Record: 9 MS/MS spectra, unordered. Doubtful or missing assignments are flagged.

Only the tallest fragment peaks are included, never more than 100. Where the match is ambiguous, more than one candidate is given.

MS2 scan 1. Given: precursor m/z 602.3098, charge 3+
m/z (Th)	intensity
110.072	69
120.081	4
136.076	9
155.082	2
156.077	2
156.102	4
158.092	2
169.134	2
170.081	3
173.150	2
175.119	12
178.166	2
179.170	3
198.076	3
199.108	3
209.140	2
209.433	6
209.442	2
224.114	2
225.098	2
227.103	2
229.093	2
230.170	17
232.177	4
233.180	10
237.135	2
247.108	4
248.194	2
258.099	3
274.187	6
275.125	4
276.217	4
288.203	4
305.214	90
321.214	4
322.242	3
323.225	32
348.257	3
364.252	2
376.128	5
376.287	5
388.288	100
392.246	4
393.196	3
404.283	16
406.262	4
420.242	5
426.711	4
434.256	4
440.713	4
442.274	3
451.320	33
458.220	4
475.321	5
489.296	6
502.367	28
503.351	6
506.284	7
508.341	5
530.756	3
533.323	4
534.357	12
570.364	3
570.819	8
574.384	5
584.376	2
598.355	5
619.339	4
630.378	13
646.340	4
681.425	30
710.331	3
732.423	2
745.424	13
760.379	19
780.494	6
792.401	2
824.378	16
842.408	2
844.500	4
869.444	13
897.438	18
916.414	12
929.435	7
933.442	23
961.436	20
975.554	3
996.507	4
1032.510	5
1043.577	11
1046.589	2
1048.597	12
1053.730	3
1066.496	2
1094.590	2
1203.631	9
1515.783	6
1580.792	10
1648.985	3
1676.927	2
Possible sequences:
1. [+304.2071]-EM[+15.9949]ENHVFM[+15.9949]K[+304.2071], fair
Observed mass: 1803.908 Da
Fragment annotation:
mz,ion
110.072,H immonium
120.081,F immonium
305.214,tag ion
406.262,a1
434.256,b1
451.320,y1
530.756,b6²⁺
534.357,y2-CH4SO
598.355,y2
646.340,b3-CH4SO
681.425,y3-CH4SO
710.331,b3
745.424,y3
760.379,b4-CH4SO
780.494,y4-CH4SO
824.378,b4
844.500,y4
897.438,b5-CH4SO
933.442,a5
961.436,b5
996.507,b6-CH4SO

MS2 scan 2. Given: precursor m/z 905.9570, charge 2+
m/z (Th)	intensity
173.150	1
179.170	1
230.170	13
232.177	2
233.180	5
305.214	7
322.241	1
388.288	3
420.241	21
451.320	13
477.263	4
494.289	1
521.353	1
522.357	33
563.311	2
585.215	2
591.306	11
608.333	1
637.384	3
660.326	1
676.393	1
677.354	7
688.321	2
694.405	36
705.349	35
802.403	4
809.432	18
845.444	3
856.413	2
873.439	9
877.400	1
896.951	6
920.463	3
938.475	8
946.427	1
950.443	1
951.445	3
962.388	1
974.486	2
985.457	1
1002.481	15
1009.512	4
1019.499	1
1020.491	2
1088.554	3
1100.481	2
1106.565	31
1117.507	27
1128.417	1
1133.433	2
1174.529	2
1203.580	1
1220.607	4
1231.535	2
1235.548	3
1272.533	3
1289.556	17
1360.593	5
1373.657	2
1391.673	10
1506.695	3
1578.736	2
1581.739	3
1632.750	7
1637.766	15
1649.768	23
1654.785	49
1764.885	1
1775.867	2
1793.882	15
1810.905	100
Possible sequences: none found
Observed mass: 1809.899 Da

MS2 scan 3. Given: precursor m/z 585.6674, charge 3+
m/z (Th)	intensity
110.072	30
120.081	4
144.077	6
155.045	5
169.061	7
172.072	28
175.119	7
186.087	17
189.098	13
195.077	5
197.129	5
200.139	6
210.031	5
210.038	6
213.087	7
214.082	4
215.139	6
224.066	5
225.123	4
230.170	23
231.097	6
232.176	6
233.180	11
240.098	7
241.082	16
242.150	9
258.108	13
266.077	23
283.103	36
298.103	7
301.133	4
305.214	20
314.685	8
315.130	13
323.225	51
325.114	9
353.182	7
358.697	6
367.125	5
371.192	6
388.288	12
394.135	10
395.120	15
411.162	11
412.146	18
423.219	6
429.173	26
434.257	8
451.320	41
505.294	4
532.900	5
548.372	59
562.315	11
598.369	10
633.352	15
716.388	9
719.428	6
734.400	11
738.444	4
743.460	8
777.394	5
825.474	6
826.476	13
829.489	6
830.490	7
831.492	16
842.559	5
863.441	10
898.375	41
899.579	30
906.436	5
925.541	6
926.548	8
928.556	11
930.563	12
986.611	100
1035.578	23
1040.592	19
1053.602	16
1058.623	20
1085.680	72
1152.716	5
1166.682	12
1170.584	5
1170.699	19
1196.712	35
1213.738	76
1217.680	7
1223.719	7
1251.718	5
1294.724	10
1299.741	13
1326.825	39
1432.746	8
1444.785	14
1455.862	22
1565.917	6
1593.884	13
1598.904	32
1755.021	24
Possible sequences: unassigned
Observed mass: 1753.980 Da

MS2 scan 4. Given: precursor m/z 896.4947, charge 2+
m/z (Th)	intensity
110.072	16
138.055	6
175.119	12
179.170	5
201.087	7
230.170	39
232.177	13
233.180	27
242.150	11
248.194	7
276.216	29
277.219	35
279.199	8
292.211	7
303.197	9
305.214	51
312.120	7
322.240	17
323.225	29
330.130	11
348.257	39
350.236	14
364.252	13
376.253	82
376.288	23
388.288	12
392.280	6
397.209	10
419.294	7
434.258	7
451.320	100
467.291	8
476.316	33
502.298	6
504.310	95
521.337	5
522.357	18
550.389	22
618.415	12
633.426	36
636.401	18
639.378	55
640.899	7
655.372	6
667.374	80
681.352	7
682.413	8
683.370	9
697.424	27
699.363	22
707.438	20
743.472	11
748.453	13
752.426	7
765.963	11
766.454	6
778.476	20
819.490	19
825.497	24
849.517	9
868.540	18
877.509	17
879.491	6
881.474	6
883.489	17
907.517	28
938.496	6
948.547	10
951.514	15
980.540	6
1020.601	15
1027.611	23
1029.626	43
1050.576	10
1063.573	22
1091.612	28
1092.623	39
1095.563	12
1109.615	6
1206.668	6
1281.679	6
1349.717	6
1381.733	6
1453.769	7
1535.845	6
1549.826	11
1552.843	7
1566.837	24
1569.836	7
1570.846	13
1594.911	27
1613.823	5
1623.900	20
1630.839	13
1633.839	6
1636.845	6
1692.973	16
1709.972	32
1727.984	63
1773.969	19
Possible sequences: unassigned
Observed mass: 1790.975 Da

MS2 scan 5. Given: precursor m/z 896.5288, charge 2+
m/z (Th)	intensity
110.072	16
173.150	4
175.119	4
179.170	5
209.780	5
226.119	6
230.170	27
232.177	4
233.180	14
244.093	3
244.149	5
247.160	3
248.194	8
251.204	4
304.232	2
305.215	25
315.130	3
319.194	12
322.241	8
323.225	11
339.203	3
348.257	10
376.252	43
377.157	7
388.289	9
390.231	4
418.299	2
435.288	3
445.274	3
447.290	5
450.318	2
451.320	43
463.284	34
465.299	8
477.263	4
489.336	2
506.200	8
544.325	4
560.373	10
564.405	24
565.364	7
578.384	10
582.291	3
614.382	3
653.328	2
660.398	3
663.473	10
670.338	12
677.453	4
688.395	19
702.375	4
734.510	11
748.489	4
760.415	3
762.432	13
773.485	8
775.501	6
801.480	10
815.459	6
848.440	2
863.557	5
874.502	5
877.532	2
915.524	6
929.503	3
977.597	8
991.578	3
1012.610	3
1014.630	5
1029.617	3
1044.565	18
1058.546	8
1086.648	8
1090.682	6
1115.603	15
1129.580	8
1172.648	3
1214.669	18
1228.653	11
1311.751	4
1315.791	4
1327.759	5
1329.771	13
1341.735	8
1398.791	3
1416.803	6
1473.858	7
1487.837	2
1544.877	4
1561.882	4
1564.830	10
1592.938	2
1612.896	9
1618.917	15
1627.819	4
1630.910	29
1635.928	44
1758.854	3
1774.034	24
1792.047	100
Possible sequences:
1. [+304.2071]-AINYYEVALK[+304.2071], tentative
2. [+304.2071]-AINYYEAVLK[+304.2071], speculative
Observed mass: 1791.043 Da
Fragment annotation, assuming the first:
mz,ion
305.215,tag ion
348.257,a1
376.252,b1
451.320,y1
489.336,b2
564.405,y2
734.510,y4
863.557,y5
929.503,b5
1058.546,b6
1172.648,y7-NH3
1228.653,b8
1341.735,b9
1398.791,y9-H2O
1416.803,y9
1792.047,prec

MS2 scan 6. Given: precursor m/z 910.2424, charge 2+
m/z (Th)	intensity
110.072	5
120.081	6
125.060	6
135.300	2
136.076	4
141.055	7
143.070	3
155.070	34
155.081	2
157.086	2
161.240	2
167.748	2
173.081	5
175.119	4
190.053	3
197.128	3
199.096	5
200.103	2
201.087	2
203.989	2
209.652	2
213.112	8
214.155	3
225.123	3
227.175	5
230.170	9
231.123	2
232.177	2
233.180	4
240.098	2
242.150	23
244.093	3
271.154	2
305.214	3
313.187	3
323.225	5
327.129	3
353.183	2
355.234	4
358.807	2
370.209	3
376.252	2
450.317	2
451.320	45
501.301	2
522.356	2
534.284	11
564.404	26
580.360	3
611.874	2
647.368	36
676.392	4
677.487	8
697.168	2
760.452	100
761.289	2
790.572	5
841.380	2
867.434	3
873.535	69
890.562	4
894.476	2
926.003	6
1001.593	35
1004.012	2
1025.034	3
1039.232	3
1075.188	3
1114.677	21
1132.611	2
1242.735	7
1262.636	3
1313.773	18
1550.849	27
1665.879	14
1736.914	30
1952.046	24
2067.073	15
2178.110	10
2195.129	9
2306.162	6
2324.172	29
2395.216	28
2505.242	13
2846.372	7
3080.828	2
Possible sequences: none found
Observed mass: 1818.470 Da

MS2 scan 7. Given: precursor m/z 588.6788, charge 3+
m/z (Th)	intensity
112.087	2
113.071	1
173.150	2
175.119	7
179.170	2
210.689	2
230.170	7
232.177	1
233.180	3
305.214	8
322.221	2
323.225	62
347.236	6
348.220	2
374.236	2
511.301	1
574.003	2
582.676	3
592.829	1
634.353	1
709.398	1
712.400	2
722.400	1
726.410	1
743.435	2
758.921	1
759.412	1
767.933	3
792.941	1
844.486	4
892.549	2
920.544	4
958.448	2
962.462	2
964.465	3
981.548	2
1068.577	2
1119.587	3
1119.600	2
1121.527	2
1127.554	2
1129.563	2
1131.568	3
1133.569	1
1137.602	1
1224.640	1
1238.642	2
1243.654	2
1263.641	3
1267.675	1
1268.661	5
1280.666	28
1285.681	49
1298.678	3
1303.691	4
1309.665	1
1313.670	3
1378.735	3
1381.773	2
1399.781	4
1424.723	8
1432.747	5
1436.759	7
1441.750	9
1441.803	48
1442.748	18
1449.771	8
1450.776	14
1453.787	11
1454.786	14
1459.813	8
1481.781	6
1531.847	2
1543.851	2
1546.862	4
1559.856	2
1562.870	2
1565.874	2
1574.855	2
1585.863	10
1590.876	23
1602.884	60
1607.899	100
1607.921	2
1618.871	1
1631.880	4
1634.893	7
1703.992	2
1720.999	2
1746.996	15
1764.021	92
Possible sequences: no reliable match
Observed mass: 1763.015 Da

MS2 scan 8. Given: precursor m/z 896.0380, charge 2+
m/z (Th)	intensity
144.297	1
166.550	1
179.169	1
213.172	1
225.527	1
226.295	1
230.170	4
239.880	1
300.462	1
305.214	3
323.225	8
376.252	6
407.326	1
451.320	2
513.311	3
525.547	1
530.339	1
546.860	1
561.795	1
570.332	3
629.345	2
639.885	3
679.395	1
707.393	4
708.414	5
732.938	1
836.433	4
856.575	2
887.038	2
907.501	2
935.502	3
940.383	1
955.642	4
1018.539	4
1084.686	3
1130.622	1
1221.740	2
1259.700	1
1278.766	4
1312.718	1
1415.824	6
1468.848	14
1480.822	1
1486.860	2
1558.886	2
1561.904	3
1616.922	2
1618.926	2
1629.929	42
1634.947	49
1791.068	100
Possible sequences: unassigned
Observed mass: 1790.061 Da

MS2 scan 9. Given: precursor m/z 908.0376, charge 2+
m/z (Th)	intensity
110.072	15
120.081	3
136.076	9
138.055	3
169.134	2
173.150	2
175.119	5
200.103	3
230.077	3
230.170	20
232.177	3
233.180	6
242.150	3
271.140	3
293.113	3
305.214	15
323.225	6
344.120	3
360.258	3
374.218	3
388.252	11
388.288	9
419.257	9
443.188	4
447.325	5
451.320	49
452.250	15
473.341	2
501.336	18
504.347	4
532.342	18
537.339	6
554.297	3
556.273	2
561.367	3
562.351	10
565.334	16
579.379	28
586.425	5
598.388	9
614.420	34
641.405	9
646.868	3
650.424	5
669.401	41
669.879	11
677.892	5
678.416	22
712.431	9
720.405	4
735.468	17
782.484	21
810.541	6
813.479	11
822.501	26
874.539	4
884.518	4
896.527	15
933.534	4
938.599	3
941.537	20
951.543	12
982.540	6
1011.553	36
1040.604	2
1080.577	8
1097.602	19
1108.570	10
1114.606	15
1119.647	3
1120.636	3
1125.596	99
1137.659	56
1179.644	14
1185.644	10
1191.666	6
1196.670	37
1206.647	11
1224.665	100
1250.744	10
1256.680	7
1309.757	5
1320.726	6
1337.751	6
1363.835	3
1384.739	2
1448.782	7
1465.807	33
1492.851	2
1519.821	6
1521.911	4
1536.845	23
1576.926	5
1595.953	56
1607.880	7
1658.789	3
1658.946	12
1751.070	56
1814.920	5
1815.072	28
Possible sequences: no confident match
Observed mass: 1814.061 Da

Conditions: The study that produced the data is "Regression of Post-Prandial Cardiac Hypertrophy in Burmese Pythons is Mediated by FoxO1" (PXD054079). Organism: Python bivittatus. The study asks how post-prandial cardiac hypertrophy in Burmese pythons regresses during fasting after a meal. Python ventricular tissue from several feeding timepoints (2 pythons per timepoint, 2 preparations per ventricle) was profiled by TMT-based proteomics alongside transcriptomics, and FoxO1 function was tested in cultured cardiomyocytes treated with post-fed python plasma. Ventricle lysed in SDS buffer, reduced/alkylated, SP3 digestion with Lys-C/trypsin, TMTpro 16-plex labelling, high-pH reversed-phase fractionation into 12 fractions, nano C18 LC on Q Exactive HF-X, HCD MS2 data-dependent top-15. Proteins were subjected to digestion with trypsin. Analysis was carried out on Q Exactive HF-X. The software merged each recognised isotope cluster into one peak at charge 1.